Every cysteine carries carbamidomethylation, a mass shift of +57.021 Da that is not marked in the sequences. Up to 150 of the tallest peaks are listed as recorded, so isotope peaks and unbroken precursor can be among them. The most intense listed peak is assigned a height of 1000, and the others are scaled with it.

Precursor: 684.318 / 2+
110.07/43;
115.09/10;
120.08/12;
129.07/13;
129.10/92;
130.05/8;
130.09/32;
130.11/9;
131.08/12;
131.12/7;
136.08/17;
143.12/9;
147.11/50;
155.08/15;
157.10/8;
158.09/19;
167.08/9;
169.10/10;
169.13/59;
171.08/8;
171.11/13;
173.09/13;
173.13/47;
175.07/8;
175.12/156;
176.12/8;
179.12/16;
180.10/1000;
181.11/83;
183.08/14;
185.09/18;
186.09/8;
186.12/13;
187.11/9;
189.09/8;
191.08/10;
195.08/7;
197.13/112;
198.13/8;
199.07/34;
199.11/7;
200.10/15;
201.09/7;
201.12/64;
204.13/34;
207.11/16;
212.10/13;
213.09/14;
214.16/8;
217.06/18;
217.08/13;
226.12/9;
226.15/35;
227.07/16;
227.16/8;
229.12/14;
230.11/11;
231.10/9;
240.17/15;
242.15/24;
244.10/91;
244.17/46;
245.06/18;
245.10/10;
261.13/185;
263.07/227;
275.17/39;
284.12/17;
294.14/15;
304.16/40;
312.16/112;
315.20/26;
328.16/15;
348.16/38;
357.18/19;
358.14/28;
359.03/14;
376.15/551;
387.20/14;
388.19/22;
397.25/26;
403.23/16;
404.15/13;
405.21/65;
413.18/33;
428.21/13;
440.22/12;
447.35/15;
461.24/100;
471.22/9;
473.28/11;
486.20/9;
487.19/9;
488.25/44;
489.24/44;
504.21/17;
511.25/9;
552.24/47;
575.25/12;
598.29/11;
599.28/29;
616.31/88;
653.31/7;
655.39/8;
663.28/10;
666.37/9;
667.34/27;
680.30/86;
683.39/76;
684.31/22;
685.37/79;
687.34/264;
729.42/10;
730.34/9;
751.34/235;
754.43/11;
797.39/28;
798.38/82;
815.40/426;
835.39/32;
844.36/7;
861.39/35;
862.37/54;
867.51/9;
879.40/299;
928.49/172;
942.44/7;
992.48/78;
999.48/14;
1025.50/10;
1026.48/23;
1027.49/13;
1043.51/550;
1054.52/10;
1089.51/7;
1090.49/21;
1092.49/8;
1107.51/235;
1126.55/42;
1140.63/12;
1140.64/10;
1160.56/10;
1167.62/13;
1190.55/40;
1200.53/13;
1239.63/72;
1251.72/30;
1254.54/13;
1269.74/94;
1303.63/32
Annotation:
175.12: y1
304.16: y2
405.21: y3
552.24: y4
680.30: y5
751.34: y6
879.40: y7
992.48: y8
1107.51: y9
1254.54: y10
261.13: b2
376.15: b3
489.24: b4
158.09: y1-NH3
387.20: y3-H2O
388.19: y3-NH3
488.25: y4-CH4SO
616.31: y5-CH4SO
663.28: y5-NH3
687.34: y6-CH4SO
815.40: y7-CH4SO
861.39: y7-H2O
862.37: y7-NH3
928.49: y8-CH4SO
1043.51: y9-CH4SO
1089.51: y9-H2O
1090.49: y9-NH3
1190.55: y10-CH4SO
197.13: b2-CH4SO
312.16: b3-CH4SO
358.14: b3-H2O
798.38: b7-H2O
348.16: a3
461.24: a4
328.16: internal QAQ
357.18: internal DIQ
428.21: internal DIQA
504.21: internal M[+15.9949]DIQ
176.12: y1 iso1
198.13: b2-CH4SO iso1
Ranked matches:
- IM[+15.9949]DIQAQM[+15.9949]TER	99%
Modifications: oxidation on M2 and oxidation on M8 | Elemental formula: C54H94N16O21S2 | Calculated monoisotopic mass: 1366.6221 Da | Explained intensity: 55% | Bond coverage: 10 of 10 | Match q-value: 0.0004 | Observed mass: 1366.621 Da | Stretches of unproven order: none

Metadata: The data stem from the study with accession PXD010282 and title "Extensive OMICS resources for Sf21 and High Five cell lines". Species listed for the study: Spodoptera frugiperda and Trichoplusia ni. Sample details: strain: Sf21; material: cells; extract: tryptic peptides, high pH reversed-phase prefractionated; method: MaxQuant Andromeda peak list, HCD FTMS. Proteolysis: trypsin. Peaks come from MaxQuant's processed lists, in which most multiply charged fragments are given as 1+.